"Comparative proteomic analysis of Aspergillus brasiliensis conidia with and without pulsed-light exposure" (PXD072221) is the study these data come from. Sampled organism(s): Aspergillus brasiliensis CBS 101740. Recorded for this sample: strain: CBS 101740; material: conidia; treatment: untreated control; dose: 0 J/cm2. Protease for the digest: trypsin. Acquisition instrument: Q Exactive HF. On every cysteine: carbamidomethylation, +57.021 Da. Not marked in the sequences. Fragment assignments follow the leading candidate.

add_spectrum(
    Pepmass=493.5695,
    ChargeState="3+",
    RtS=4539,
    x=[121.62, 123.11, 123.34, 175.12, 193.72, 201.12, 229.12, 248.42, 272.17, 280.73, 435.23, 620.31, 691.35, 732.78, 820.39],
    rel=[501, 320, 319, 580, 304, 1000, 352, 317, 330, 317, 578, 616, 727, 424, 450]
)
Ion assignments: y1 +R at 175.12; y3 +YP at 435.23; y5 +GQ at 620.31; y6 +A at 691.35; y7 +E at 820.39; b2 +DL at 229.12; a2 at 201.12
Putative peptide: DLMDAIEAGQYPR
Confidence: very strong
Molecular formula: C63H99N17O22S
Calculated monoisotopic mass: 1477.6871 Da
Mass error: -0.3 ppm
Explained intensity: 60%
Neutral mass: 1477.687 Da